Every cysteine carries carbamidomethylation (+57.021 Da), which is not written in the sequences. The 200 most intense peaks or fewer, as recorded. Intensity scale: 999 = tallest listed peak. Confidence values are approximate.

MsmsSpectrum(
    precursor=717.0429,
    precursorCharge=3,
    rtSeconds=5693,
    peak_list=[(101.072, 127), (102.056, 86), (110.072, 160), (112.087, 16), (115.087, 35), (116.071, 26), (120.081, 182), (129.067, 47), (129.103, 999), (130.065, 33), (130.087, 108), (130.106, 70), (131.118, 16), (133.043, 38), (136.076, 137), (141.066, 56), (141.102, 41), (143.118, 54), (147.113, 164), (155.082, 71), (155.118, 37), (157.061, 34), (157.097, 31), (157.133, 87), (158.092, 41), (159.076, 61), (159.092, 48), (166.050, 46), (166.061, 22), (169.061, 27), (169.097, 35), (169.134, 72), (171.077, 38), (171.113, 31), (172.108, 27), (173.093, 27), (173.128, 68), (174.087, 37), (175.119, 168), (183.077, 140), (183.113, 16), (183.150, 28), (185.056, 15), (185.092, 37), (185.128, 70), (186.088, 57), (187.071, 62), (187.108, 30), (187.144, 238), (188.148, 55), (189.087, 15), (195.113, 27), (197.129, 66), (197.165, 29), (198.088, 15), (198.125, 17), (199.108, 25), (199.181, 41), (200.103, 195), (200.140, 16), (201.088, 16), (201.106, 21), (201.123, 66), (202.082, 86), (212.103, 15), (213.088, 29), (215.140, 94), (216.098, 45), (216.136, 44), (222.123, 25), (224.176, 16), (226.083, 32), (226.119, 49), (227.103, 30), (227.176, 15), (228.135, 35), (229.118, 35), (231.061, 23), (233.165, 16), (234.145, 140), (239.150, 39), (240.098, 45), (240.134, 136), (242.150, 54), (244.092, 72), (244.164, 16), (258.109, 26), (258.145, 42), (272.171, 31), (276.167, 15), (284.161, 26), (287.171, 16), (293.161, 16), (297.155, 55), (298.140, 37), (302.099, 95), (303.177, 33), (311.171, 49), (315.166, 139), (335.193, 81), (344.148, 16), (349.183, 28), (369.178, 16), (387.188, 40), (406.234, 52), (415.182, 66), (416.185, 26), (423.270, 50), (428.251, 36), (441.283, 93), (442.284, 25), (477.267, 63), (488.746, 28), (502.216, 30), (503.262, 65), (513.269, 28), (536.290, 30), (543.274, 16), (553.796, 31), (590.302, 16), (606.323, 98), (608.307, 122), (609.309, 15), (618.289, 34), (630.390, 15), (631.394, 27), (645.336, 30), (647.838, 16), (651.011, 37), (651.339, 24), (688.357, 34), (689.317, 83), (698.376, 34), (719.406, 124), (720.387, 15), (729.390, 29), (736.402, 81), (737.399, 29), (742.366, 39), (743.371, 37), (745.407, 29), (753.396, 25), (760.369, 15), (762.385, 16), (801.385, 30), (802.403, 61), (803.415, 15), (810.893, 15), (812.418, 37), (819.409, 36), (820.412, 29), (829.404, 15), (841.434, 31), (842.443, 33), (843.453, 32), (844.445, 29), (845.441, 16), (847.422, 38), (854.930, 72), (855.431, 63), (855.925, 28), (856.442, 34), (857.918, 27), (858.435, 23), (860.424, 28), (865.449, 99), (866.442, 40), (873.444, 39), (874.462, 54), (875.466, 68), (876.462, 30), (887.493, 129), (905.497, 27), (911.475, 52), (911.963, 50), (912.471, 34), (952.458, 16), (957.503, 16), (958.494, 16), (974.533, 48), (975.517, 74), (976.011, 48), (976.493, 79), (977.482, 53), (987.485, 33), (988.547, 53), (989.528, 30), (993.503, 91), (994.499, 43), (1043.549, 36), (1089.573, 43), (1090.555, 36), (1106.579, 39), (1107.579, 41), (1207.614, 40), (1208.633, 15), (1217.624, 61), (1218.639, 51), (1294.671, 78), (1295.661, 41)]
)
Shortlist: {"AQKLADDLSTLQEKMAATSK": "99%"}
Molecular formula: C90H157N25O33S; Theoretical neutral mass: 2148.1096 Da; Backbone bonds with an ion: 16 of 19; Measured neutral mass: 2148.107 Da; Order not shown by the fragments: A1-Q2, S9-T10
Identified fragments:
- 147.113: y1 +K
- 234.145: y2 +S
- 335.193: y3 +T
- 406.234: y4 +A
- 477.267: y5 +A
- 608.307: y6 +M
- 736.402: y7 +K
- 865.449: y8 +E
- 993.503: y9 +Q
- 1106.579: y10 +L
- 553.796: y10²⁺
- 1294.671: y12 +ST
- 647.838: y12²⁺
- 819.409: y15²⁺ +DDL
- 854.930: y16²⁺ +A
- 911.475: y17²⁺ +L
- 975.517: y18²⁺ +K
- 200.103: b2 +AQ
- 441.283: b4 +KL
- 742.366: b7 +ADD
- 1043.549: b10 +LST
- 958.494: b18²⁺
- 129.103: y1-H2O
- 130.087: y1-NH3
- 216.136: y2-H2O
- 159.092: y3-H2O²⁺
- 590.302: y6-H2O
- 488.746: y9-NH3²⁺
- 1089.573: y10-NH3
- 810.893: y15-NH3²⁺
- 183.077: b2-NH3
- 311.171: b3-NH3
- 423.270: b4-H2O
- 513.269: b10-H2O²⁺
- 172.108: a2
- 302.099: internal ADD
- 344.148: internal DDL
- 415.182: internal LADD
- 428.251: internal KLAD
- 101.072: immonium Q
- 102.056: immonium E
- 130.106: y1-H2O iso1
- 201.106: b2 iso1
- 416.185: internal LADD iso1
- 442.284: b4 iso1
- 609.309: y6 iso1
- 737.399: y7 iso1
- 743.371: b7 iso1
- 855.431: y16²⁺ iso1
- 976.011: y18²⁺ iso1
- 994.499: y9 iso1
- 1107.579: y10 iso1

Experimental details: Species: Homo sapiens. Experimental condition: material: peripheral blood mononuclear cells; treatment: untreated control; extract: nuclear proteins; method: Q Exactive LC-MS/MS. The proteins had been digested by trypsin. Fragmentation | HCD.